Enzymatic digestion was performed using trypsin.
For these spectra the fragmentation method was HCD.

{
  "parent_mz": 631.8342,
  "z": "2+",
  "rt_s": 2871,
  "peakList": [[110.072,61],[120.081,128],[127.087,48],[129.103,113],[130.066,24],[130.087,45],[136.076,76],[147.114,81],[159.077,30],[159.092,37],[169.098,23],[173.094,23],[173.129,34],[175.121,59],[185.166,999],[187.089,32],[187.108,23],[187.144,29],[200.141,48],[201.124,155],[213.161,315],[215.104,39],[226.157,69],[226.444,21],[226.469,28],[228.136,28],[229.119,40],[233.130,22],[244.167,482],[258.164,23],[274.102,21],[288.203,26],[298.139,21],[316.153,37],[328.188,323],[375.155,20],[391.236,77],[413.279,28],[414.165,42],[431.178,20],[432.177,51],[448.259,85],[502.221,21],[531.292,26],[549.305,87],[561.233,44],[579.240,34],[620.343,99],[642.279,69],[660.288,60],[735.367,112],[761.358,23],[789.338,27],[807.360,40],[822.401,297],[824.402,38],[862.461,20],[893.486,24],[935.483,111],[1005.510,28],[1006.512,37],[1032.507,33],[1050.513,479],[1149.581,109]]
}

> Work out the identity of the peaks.
147.114: y1 +K; 244.167: y2 +P; 391.236: y3 +F; 448.259: y4 +G; 549.305: y5 +T; 620.343: y6 +A; 735.367: y7 +D; 822.401: y8 +S; 935.483: y9 +I; 1050.513: y10 +D; 1149.581: y11 +V; 213.161: b2 +IV; 328.188: b3 +D; 129.103: y1-H2O; 130.087: y1-NH3; 226.157: y2-H2O; 531.292: y5-H2O; 1032.507: y10-H2O; 185.166: a2; 159.077: internal TG; 173.094: internal AT; 173.129: internal IS-CO; 187.108: internal VD-CO; 201.124: internal IS; 215.104: internal VD; 229.119: internal DI; 274.102: internal SDA; 298.139: internal DIS-H2O; 316.153: internal DIS; 375.155: internal SDAT; 431.178: internal DISD; 120.081: immonium F

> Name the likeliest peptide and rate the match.
IVDISDATGFPK
Certainty: secure, 99%

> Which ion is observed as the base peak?
m/z 185.166 is a2: the first 2 residues (IV), charge 1+, minus CO.

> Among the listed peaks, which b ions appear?
b2 and b3.

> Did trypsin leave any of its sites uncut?
There are none.